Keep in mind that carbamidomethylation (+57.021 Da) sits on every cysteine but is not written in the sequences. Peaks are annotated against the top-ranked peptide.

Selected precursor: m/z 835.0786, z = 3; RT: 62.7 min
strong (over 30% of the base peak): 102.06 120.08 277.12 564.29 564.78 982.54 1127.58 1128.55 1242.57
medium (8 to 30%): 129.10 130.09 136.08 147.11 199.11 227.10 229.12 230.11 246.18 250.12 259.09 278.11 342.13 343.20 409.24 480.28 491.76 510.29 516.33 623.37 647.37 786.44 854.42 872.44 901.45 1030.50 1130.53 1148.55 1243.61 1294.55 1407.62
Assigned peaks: 102.06 [imm(E)]; 120.08 [imm(F)]; 129.10 [y1-H2O]; 130.09 [y1-NH3]; 136.08 [imm(Y)]; 147.11 [y1]; 199.11 [int PE-CO]; 227.10 [int PE]; 229.12 [int ID]; 230.11 [b2]; 246.18 [y2]; 277.12 [int EF]; 342.13 [int DPE]; 343.20 [b3]; 409.24 [y3]; 510.29 [y4]; 564.29 [y9^2]; 623.37 [y5]; 786.44 [y6]; 854.42 [b8-H2O]; 872.44 [b8]; 901.45 [y7]; 1030.50 [y8]; 1127.58 [y9]; 1128.55 [y19-H2O^2]; 1130.53 [b10-H2O]; 1148.55 [b10]; 1242.57 [y10]; 1243.61 [b11-H2O]
Hits:
1) QTLLGTEEFEIDPEDYITYVK	confident
Elemental formula: C114H171N23O40; Monoisotopic mass: 2502.2054 Da; Precursor mass error: +3.4 ppm; Share of listed intensity explained: 76%; Cleavages seen: 14 of 20; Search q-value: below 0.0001

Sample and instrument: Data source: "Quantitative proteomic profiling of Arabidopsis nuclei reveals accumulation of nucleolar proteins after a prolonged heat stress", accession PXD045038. The sample comes from Arabidopsis thaliana. Conditions of this sample: strain: Col-0; material: seedling nuclei; time: 15-day-old seedlings; medium: MS medium with 1% sucrose; extract: nuclear protein extract. Enzymatic digestion was performed using trypsin. Data were collected on Q Exactive Plus.